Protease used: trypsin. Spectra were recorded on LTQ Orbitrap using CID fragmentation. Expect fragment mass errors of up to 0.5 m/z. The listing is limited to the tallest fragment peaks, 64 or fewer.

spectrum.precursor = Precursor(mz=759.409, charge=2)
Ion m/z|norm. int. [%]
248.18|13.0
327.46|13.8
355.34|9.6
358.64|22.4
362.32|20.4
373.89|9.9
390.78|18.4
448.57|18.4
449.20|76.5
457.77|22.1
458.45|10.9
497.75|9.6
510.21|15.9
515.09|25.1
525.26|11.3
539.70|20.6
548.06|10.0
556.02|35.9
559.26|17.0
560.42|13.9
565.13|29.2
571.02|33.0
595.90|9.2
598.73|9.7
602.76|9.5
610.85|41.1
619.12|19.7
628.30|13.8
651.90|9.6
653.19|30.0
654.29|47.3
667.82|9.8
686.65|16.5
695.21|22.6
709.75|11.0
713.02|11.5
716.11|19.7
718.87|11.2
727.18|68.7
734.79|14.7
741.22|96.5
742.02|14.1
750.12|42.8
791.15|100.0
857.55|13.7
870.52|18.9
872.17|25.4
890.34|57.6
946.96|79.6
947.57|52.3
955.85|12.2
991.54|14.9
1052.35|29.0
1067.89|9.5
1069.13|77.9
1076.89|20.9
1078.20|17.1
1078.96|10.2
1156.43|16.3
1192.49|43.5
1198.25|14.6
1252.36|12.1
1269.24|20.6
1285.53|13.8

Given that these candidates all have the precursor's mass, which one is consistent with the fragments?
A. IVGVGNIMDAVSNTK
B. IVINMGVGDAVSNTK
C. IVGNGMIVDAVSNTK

Option B. Tally of matched b and y ions: 9 for A, 18 for B and 11 for C.

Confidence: secure
Ions assigned:
y2: 248.18
y4: 449.20
y11²⁺: 539.70
y5: 548.06
b5: 571.02
y6: 619.12
b6: 628.30
y13²⁺: 653.19
y7-H2O: 716.11
b7: 727.18
precursor-H2O²⁺: 750.12
y8: 791.15
y9: 890.34
y10: 947.57
b11-NH3: 1052.35
y11: 1078.20
b12: 1156.43
y12: 1192.49
b13-H2O: 1252.36